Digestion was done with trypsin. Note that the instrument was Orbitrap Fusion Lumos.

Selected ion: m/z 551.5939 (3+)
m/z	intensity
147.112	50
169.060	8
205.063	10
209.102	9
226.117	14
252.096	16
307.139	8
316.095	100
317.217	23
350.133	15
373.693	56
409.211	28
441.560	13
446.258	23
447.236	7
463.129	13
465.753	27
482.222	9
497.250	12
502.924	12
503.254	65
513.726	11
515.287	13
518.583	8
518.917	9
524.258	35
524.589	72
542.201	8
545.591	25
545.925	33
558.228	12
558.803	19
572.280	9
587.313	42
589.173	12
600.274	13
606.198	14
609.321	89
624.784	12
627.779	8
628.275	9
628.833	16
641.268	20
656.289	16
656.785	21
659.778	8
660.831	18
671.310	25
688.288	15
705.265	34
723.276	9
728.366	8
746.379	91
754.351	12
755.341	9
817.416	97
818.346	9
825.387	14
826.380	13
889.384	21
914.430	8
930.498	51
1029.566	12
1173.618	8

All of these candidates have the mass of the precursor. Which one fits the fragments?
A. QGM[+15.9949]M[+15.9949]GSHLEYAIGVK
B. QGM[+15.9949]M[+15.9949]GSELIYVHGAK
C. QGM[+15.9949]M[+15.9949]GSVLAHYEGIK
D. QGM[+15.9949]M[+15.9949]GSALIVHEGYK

Option C.

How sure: 0.99
Fragment assignments: 147.112 y1 | 317.217 y3 | 446.258 y4 | 609.321 y5 | 746.379 y6 | 373.693 y6(2+) | 817.416 y7 | 409.211 y7(2+) | 930.498 y8 | 465.753 y8(2+) | 1029.566 y9 | 515.287 y9(2+) | 558.803 y10(2+) | 1173.618 y11 | 587.313 y11(2+) | 660.831 y12(2+) | 723.276 b7 | 728.366 y6-H2O | 628.833 y12-CH4SO(2+) | 754.351 y14-NH3(2+) | 169.060 b2-NH3 | 316.095 b3-NH3 | 463.129 b4-NH3 | 606.198 b6-H2O | 705.265 b7-H2O | 818.346 b8-H2O | 889.384 b9-H2O | 513.726 b10-H2O(2+) | 659.778 b12-H2O(2+) | 688.288 b13-H2O(2+) | 545.591 prec-H2O(3+) | 205.063 int GM[+15.9949] | 209.102 int AH | 350.133 int YEG | 545.925 prec-H2O(3+)+i